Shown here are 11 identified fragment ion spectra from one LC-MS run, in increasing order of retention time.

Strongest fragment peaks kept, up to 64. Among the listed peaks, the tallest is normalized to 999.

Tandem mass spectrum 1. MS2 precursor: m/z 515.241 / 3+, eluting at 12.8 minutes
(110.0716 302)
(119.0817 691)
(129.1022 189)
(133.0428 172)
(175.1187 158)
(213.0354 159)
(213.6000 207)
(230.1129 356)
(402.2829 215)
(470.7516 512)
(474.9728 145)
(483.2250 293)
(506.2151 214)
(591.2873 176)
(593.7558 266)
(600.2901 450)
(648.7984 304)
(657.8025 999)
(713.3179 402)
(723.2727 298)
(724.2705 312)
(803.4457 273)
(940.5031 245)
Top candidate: TQDSGDHGSQEVRK - 90%
Formula: C60H98N22O26
Species: Mus musculus
Stretches of unproven order: T1-Q2, S4-D6, G8-E11, V12-K14
Assignments: 110.07: imm H | 129.10: y1-H2O+ | 230.11: b2+ | 402.28: y3+ | 470.75: y8++ | 591.29: y11-H2O++ | 600.29: y11++ | 648.80: y12-H2O++ | 657.80: y12++ | 713.32: y13-NH3++ | 723.27: b7-H2O+ | 803.45: y7+ | 940.50: y8+

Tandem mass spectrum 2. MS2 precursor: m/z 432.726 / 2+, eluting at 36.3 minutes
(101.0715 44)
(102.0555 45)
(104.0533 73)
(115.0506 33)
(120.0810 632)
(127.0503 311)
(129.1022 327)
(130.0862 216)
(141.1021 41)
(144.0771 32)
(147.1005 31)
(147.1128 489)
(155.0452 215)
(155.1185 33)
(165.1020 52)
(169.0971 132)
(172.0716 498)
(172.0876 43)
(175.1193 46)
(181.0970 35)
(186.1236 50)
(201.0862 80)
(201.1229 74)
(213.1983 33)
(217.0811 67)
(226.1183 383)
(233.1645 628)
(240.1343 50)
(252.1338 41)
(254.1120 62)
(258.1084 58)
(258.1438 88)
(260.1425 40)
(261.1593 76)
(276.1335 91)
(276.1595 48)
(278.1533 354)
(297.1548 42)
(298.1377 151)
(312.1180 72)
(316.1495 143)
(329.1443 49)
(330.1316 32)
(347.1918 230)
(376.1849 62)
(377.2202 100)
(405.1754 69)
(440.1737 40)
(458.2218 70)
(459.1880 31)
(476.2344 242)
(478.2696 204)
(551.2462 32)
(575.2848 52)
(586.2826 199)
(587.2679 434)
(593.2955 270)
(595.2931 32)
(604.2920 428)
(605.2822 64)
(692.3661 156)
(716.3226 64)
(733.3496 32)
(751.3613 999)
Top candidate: IFQEAEK - 99%
Formula: C39H61N9O13
Species: Mus musculus
Stretches of unproven order: A5-E6
Assignments: 101.07: imm Q | 102.06: imm E | 120.08: imm F | 129.10: y1-H2O+ | 130.09: y1-NH3+ | 147.11: y1+ | 201.09: int EA | 233.16: a2+ | 258.11: int QE | 258.14: y2-H2O+ | 261.16: b2+ | 276.13: int FQ | 312.12: int EAE-H2O | 329.14: int QEA | 330.13: int EAE | 347.19: y3+ | 376.18: y6++ | 405.18: int FQE | 458.22: y4-H2O+ | 476.23: y4+ | 586.28: y5-H2O+ | 587.27: y5-NH3+ | 604.29: y5+ | 733.35: y6-H2O+ | 751.36: y6+
Looks chimeric with: GNVDTVMK, 2+, precursor 432.22. Ions: 172.07: b2+ | 278.15: y2+ | 377.22: y3+ | 478.27: y4+ | 593.30: y5+ | 692.37: y6+

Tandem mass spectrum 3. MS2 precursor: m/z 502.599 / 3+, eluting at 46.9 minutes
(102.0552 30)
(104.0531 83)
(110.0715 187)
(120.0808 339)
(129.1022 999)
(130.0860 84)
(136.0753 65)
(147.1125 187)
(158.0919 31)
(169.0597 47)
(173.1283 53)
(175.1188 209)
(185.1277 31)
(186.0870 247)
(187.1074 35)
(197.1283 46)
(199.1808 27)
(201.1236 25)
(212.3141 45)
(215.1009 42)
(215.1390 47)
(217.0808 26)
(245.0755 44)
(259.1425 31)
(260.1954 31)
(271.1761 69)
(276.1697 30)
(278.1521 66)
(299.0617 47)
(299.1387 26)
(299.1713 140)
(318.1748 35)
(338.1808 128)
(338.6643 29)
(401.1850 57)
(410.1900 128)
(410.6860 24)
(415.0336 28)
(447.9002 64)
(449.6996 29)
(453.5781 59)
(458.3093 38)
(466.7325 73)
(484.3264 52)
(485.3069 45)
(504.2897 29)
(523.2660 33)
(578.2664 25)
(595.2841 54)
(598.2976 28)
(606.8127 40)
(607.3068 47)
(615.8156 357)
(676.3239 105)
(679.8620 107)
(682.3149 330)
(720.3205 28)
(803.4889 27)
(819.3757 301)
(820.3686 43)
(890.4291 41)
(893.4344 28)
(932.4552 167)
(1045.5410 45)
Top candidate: FKGQILHSQEYR - 99%
Formula: C68H104N20O19
Species: Mus musculus
Stretches of unproven order: G3-Q4, Q9-E10
Assignments: 102.06: imm E | 110.07: imm H | 120.08: imm F | 136.08: imm Y | 158.09: y1-NH3+ | 175.12: y1+ | 186.09: int GQ | 259.14: b2-NH3+ | 276.17: b2+ | 299.17: int GQI | 338.18: y2+ | 401.19: y6-H2O++ | 410.19: y6++ | 453.58: y11+++ | 466.73: y7++ | 595.28: y4+ | 606.81: y10-H2O++ | 607.31: y10-NH3++ | 615.82: y10++ | 679.86: y11++ | 682.31: y5+ | 819.38: y6+ | 932.46: y7+ | 1045.54: y8+

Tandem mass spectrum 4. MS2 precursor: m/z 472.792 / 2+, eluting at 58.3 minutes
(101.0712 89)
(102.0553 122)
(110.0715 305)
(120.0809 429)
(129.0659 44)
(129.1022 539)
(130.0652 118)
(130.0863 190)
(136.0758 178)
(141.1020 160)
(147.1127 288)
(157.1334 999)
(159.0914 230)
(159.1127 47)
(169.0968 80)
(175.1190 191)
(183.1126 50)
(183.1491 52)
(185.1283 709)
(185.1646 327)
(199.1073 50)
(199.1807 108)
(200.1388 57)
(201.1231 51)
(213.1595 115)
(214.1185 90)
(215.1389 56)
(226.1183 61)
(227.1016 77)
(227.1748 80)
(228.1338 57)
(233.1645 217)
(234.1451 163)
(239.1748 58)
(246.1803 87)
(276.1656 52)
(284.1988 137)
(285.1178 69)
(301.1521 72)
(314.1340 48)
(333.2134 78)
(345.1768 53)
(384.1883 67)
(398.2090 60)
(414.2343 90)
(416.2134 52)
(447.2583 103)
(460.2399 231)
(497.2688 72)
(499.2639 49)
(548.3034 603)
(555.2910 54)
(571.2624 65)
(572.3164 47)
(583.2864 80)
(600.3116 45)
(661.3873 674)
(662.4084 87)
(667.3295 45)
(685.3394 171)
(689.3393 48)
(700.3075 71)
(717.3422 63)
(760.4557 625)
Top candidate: ALVITNSVK - 99%
Formula: C42H77N11O13
Species: Mus musculus
Stretches of unproven order: A1-L2
Assignments: 129.10: y1-H2O+ | 130.09: y1-NH3+ | 147.11: y1+ | 157.13: a2+ | 185.13: b2+ | 185.16: int LV-CO | 213.16: int LV | 215.14: int IT | 246.18: y2+ | 284.20: b3+ | 301.15: int NSV | 333.21: y3+ | 416.21: int ITNS | 447.26: y4+ | 548.30: y5+ | 661.39: y6+ | 760.46: y7+

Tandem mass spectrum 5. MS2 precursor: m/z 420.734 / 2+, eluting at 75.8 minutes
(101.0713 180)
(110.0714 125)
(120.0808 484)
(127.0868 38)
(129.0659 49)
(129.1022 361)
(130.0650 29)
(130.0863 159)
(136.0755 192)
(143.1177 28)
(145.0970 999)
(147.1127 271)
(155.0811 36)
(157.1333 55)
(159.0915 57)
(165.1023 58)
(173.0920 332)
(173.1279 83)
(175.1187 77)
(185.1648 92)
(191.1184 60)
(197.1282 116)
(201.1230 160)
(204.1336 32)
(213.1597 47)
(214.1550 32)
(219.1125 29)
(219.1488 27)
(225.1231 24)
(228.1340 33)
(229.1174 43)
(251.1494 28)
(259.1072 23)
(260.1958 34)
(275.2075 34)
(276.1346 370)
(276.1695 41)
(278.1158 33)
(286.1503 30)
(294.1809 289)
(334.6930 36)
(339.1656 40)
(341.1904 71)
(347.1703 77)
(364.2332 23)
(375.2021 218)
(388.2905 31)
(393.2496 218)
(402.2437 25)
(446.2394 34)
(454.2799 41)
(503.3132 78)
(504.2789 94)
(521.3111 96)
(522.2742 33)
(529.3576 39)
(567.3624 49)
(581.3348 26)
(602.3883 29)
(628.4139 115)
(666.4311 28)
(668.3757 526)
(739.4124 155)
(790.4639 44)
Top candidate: TAFQVFK - 99%
Formula: C41H61N9O10
Species: Mus musculus
Stretches of unproven order: none
Assignments: 101.07: imm Q | 120.08: imm F | 129.10: y1-H2O+ | 130.09: y1-NH3+ | 145.10: a2+ | 147.11: y1+ | 155.08: b2-H2O+ | 173.09: b2+ | 191.12: int AF-CO | 219.11: int AF | 228.13: int QV | 276.13: int FQ | 276.17: y2-H2O+ | 294.18: y2+ | 334.69: y5++ | 347.17: int AFQ | 375.20: int FQV | 393.25: y3+ | 446.24: int AFQV | 504.28: y4-NH3+ | 521.31: y4+ | 522.27: int FQVF | 668.38: y5+ | 739.41: y6+

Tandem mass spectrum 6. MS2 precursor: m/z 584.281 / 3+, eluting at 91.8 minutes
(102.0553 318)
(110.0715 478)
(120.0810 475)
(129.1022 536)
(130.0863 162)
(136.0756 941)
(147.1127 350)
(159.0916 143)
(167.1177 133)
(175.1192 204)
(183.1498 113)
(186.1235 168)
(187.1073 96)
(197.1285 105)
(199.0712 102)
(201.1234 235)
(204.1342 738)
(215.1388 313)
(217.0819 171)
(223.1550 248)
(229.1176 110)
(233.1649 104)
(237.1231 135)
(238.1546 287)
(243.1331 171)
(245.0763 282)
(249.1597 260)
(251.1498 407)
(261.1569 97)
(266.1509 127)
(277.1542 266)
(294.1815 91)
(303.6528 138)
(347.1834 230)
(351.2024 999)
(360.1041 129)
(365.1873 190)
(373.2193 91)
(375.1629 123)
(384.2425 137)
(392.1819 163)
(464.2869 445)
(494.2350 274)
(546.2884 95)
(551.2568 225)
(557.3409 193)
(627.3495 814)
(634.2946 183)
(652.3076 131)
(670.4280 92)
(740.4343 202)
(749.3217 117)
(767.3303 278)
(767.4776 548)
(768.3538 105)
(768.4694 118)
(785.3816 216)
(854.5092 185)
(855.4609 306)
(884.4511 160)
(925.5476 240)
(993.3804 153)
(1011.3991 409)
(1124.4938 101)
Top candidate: HLNEGTDEDIYLFGK - 99%
Formula: C78H115N19O27
Species: Mus musculus
Stretches of unproven order: H1-L2, N3-E4
Assignments: 102.06: imm E | 110.07: imm H | 120.08: imm F | 129.10: y1-H2O+ | 130.09: y1-NH3+ | 136.08: imm Y | 147.11: y1+ | 186.12: y2-H2O+ | 187.11: y2-NH3+ | 199.07: int TD-H2O | 201.12: int DI-CO | 204.13: y2+ | 217.08: int TD | 223.16: a2+ | 229.12: int DI | 245.08: int DE | 249.16: int IY-CO | 251.15: b2+ | 277.15: int IY | 347.18: b3-H2O+ | 351.20: y3+ | 360.10: int DED | 375.16: b7-H2O++ | 392.18: int DIY | 464.29: y4+ | 494.24: b4+ | 551.26: b5+ | 627.35: y5+ | 634.29: b6-H2O+ | 652.31: b6+ | 740.43: y6+ | 749.32: b7-H2O+ | 767.33: b7+ | 855.46: y7+ | 1011.40: b9+ | 1124.49: b10+
Looks chimeric with: ELASPLALTPR, 2+, precursor 584.34. Ions: 175.12: y1+ | 243.13: b2+ | 373.22: y3+ | 557.34: y5+ | 670.43: y6+ | 767.48: y7+ | 854.51: y8+ | 925.55: y9+

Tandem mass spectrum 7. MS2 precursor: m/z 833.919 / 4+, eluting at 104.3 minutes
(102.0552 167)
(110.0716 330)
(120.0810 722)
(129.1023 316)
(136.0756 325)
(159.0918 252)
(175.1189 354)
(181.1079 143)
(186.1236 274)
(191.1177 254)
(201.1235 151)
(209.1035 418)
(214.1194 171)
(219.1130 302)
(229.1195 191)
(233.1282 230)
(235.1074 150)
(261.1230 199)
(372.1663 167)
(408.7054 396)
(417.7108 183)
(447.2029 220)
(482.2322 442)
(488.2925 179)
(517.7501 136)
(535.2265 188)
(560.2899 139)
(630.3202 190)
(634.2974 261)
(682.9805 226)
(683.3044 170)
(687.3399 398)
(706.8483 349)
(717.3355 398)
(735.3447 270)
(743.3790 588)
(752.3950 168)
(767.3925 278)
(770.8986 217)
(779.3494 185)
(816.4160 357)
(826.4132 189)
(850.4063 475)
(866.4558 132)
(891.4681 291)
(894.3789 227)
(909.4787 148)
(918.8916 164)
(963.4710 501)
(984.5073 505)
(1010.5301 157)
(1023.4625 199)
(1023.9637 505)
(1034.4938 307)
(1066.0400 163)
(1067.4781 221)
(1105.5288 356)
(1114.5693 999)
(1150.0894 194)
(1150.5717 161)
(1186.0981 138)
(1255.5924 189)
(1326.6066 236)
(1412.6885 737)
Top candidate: HAYYVTVEAAPYWLQKPQSHLYGPGETAR - 99%
Formula: C155H222N40O43
Stretches of unproven order: H1-A2, L14-Q15, P17-L21, P24-A28
Assignments: 102.06: imm E | 110.07: imm H | 136.08: imm Y | 159.09: imm W | 175.12: y1+ | 181.11: a2+ | 201.12: int VT | 209.10: b2+ | 229.12: int VE | 233.13: int PY-CO | 235.11: int AY | 261.12: int PY | 372.17: b3+ | 408.71: b7-H2O++ | 417.71: b7++ | 447.20: int PYW | 482.23: b8++ | 517.75: b9++ | 535.23: b4+ | 560.29: int PYWL | 630.32: y6+ | 634.30: b5+ | 687.34: y7+ | 706.85: y13++ | 717.34: b6-H2O+ | 735.34: b6+ | 743.38: y19+++ | 770.90: y14++ | 826.41: y15-NH3++ | 850.41: y8+ | 891.47: y16++ | 984.51: y17++ | 1034.49: b9+ | 1066.04: y18++ | 1105.53: b10+ | 1114.57: y19++ | 1150.09: y20++ | 1412.69: y13+

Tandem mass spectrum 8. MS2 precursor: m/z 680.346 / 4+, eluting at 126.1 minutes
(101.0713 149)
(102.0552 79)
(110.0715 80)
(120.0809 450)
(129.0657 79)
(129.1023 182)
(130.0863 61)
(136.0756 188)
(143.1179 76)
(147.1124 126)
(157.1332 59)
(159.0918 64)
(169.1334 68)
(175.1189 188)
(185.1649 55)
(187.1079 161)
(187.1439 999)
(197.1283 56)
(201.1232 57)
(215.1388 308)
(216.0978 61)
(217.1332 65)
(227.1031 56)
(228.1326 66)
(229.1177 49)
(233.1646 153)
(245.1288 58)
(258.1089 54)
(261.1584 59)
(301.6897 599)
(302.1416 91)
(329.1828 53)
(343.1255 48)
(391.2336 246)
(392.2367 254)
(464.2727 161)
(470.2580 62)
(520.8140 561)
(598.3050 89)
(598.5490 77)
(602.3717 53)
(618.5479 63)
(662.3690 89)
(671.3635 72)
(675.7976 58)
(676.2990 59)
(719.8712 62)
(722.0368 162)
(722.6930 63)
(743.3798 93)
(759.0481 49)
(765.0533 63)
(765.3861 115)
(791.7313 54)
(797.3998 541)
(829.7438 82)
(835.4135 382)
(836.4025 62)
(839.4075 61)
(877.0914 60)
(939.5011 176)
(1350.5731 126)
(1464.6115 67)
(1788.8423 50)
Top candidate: TLNPEFNERFEWDLPLDGTLRR - 90%
Formula: C122H184N34O37
Species: Mus musculus
Stretches of unproven order: T1-L2, F6-E11, W12-D13, P15-D17, G18-R21
Assignments: 102.06: imm E | 120.08: imm F | 159.09: imm W | 175.12: y1+ | 187.14: a2+ | 197.13: b2-H2O+ | 201.12: int DL-CO | 215.14: b2+ | 227.10: int PE | 228.13: int LN | 229.12: int DL | 301.69: y5++ | 329.18: b3+ | 464.27: y8++ | 520.81: y9++ | 598.31: y19++++ | 602.37: y5+ | 662.37: y11-H2O++ | 671.36: y11++ | 722.04: y17+++ | 765.05: y18+++ | 765.39: y18+++ isotope | 797.40: y19+++ | 835.41: y20+++

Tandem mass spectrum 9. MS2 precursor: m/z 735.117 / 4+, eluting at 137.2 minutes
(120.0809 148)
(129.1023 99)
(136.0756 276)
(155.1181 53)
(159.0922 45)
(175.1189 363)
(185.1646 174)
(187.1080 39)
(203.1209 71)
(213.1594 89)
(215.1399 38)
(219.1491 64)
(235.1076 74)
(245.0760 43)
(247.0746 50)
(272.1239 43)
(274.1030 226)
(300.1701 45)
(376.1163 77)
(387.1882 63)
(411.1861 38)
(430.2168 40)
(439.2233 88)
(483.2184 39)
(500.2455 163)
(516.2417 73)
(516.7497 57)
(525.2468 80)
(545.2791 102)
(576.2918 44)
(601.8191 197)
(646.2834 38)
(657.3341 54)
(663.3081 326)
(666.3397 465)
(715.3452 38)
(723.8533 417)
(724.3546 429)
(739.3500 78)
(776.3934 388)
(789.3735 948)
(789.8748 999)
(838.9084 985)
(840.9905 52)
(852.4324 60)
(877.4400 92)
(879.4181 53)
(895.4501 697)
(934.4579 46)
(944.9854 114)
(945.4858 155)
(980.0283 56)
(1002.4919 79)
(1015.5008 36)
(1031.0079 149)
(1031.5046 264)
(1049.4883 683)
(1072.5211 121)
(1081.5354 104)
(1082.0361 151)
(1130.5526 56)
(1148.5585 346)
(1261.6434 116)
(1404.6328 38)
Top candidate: KGDQAYLTGDVLVMDELGYLYFRDR - 99%
Formula: C132H201N33O41S
Species: Mus musculus
Stretches of unproven order: K1-A5, G18-D24
Assignments: 120.08: imm F | 136.08: imm Y | 175.12: y1+ | 185.16: int VL-CO | 213.16: int VL | 215.14: int LT | 235.11: int AY | 245.08: int DE | 247.07: int MD | 272.12: int GDV | 274.10: int TGD | 376.12: int MDE | 387.19: int LTGD | 430.22: b8-H2O++ | 439.22: b8++ | 483.22: b5-NH3+ | 500.25: b5+ | 516.24: b10-H2O++ | 525.25: b10++ | 545.28: y8++ | 576.29: y4-NH3+ | 601.82: y9++ | 646.28: b6-NH3+ | 657.33: y10-H2O++ | 663.31: b6+ | 666.34: y10++ | 715.35: y11-NH3++ | 723.85: y11++ | 724.35: y11++ isotope | 739.35: y5-NH3+ | 776.39: b7+ | 789.37: y12++ | 789.87: y12++ isotope | 838.91: y13++ | 852.43: y6-NH3+ | 877.44: b8+ | 895.45: y14++ | 934.46: b9+ | 944.99: y15++ | 945.49: y15++ isotope | 1002.49: y16++ | 1015.50: y7-NH3+ | 1031.01: y17++ | 1031.50: y17++ isotope | 1049.49: b10+ | 1072.52: y8-NH3+ | 1081.54: y18++ | 1082.04: y18++ isotope | 1130.55: b11-H2O+ | 1148.56: b11+ | 1261.64: b12+

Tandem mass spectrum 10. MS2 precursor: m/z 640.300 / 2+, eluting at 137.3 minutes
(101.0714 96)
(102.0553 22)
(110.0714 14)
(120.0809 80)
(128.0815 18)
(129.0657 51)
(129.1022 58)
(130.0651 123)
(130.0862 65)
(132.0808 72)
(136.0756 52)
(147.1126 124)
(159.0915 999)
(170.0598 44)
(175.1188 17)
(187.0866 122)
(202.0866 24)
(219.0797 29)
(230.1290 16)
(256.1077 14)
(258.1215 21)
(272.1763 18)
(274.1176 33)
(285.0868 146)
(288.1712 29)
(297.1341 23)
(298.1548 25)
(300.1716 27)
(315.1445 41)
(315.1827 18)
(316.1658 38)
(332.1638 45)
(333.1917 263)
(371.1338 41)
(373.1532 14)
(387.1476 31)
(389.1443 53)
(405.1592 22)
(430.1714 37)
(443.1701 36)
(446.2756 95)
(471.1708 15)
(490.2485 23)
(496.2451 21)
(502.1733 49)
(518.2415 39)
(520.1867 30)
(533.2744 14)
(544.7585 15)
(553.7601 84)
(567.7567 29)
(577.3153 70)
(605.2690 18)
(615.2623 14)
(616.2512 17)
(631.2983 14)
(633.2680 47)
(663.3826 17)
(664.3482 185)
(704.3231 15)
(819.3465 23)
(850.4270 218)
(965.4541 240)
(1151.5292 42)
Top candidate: GAWDWSMLWK - 99%
Formula: C62H82N14O14S
Species: Mus musculus
Stretches of unproven order: G1-A2
Assignments: 101.07: a2+ | 129.07: b2+ | 129.10: y1-H2O+ | 130.09: y1-NH3+ | 147.11: y1+ | 159.09: imm W | 219.08: int SM | 230.13: int AW-CO | 256.11: int WS-H2O | 258.12: int AW | 272.18: int LW-CO | 274.12: int WS | 297.13: b3-H2O+ | 300.17: int LW | 315.14: b3+ | 315.18: y2-H2O+ | 316.17: y2-NH3+ | 332.16: int SML | 333.19: y2+ | 371.13: int DWS-H2O | 373.15: int AWD | 387.15: int WSM-H2O | 389.14: int DWS | 405.16: int WSM | 430.17: b4+ | 446.28: y3+ | 518.24: int WSML | 520.19: int DWSM | 567.76: y8-NH3++ | 577.32: y4+ | 616.25: b5+ | 631.30: precursor-H2O++ | 664.35: y5+ | 850.43: y6+ | 965.45: y7+ | 1151.53: y8+

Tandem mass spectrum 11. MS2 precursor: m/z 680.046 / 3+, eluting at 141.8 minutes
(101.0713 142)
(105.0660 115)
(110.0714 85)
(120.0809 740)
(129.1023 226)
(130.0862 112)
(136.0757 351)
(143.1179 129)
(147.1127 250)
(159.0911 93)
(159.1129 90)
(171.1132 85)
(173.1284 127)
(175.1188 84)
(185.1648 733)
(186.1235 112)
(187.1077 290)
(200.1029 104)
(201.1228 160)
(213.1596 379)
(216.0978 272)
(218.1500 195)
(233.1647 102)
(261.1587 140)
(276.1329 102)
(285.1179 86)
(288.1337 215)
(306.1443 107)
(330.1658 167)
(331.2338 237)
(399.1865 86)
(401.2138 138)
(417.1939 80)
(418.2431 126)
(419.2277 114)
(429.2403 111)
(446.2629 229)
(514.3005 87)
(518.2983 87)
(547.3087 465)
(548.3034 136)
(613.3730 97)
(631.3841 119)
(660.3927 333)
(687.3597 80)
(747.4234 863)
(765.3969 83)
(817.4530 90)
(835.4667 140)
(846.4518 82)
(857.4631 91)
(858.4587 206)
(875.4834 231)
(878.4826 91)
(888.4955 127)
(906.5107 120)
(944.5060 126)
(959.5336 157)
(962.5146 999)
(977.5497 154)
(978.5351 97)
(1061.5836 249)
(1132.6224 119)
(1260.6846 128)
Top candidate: VLGTFLFGAAVSQSLTDLAK - 99%
Formula: C94H152N22O28
Species: Mus musculus
Stretches of unproven order: V1-L2, G3-F5
Assignments: 101.07: imm Q | 120.08: imm F | 129.10: y1-H2O+ | 130.09: y1-NH3+ | 143.12: int LG-CO | 147.11: y1+ | 159.11: int VS-CO | 171.11: int LG | 185.16: a2+ | 187.11: int VS | 200.10: int GAA | 201.12: y2-NH3+ | 213.16: b2+ | 216.10: int SQ | 218.15: y2+ | 233.16: int FL-CO | 261.16: int FL | 276.13: int FGA | 288.13: int GTF-H2O | 306.14: int GTF | 330.17: int LTD | 331.23: y3+ | 419.23: int LGTF | 446.26: y4+ | 518.30: b5+ | 547.31: y5+ | 613.37: b6-H2O+ | 631.38: b6+ | 660.39: y6+ | 747.42: y7+ | 817.45: b8-H2O+ | 835.47: b8+ | 858.46: y8-NH3+ | 875.48: y8+ | 888.50: b9-H2O+ | 906.51: b9+ | 944.51: y9-H2O+ | 959.53: b10-H2O+ | 962.51: y9+ | 977.55: b10+ | 1061.58: y10+ | 1132.62: y11+ | 1260.68: y13+

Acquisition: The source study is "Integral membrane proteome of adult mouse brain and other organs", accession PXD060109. The specimen is from Mus musculus. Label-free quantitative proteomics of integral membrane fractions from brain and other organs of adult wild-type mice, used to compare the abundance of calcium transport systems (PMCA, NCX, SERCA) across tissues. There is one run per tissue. Sample details: genotype: wild type; material: intestine; extract: integral membrane fraction (carbonate-extracted); time: adult. Proteins were digested with trypsin.